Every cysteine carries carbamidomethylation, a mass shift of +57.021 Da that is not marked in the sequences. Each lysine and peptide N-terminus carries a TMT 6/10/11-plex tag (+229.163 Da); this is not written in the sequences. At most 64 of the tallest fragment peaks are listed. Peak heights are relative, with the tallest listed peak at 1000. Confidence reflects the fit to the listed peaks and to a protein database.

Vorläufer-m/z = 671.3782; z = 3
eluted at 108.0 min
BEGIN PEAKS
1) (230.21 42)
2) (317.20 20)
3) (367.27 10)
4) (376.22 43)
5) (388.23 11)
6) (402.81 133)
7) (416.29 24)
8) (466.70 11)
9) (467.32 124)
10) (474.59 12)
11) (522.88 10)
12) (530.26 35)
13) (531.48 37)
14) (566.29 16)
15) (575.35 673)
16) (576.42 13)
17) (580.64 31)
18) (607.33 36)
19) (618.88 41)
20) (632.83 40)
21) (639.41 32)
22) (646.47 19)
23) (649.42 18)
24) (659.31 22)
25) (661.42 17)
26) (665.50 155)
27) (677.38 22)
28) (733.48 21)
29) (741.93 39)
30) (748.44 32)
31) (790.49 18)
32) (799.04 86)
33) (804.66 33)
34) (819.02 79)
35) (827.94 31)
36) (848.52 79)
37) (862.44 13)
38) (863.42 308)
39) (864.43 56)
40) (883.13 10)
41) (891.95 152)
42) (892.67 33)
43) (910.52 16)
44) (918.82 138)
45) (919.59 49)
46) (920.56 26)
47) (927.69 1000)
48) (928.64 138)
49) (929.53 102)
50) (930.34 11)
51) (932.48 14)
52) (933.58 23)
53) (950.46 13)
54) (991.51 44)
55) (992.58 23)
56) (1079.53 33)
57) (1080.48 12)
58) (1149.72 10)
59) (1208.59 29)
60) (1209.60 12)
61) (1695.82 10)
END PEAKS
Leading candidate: SVNFADSEEAKK [0.99]
Molecular formula: C80[13C]12H149N18[15N]3O28; Mass error: -3.3 ppm; Cleavages seen: 11 of 11; Termini: one end was not made by the enzyme; Stretches of unproven order: none
Ion assignments: 575.35 = y6++; 863.42 = b6; 665.50 = precursor-H2O+++; 402.81 = y3++; 799.04 = y10++; 848.52 = y11++; 819.02 = b11++; 864.43 = b6 iso1; 376.22 = y1; 632.83 = y7++; 741.93 = y9++; 530.26 = b3; 1079.53 = b8; 804.66 = y3; 748.44 = b5; 1208.59 = b9; 416.29 = b2; 933.58 = y4; 677.38 = b4; 733.48 = y2; 317.20 = b1; 950.46 = b7; 1080.48 = b8 iso1; 1209.60 = b9 iso1; 1695.82 = y11; 1149.72 = y6

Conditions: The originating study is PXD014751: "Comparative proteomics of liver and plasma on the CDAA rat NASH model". Sample organism: Rattus norvegicus. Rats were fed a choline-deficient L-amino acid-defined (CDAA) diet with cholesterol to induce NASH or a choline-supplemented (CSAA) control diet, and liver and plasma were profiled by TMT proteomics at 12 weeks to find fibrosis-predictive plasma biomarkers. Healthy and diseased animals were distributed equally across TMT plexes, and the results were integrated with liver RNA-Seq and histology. Recorded for this sample: strain: Han Wistar (RjHan:WI); time: 12 weeks on diet; diet: CDAA and CSAA animals mixed in one TMT plex. The proteins were cleaved with trypsin. The spectra come from Orbitrap Fusion Lumos, and fragmentation was by CID. The fragment scans are low resolution (about ±0.5 m/z).